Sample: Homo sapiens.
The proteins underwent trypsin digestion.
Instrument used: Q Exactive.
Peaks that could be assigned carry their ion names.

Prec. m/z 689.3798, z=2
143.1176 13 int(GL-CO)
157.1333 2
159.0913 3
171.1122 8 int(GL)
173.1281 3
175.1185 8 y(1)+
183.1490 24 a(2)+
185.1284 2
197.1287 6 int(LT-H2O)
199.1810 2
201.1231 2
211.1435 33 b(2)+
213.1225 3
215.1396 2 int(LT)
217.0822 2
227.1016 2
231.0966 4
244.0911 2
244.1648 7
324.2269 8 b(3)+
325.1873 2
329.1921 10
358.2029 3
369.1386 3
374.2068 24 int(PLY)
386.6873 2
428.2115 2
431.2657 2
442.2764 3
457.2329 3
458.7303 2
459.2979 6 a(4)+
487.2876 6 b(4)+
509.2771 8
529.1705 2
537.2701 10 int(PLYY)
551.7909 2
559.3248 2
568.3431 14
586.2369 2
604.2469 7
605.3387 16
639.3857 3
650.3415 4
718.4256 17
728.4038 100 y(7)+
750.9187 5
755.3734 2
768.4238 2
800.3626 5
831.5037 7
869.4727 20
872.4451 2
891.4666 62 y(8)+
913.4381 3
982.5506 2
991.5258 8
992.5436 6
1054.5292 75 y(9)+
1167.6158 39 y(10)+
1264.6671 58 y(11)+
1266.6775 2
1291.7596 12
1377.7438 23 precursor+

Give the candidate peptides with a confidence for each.
IPLYYPNAGLTR, high

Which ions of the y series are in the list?
y1, y7, y8, y9, y10 and y11.

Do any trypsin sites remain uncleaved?
Missed sites: 0.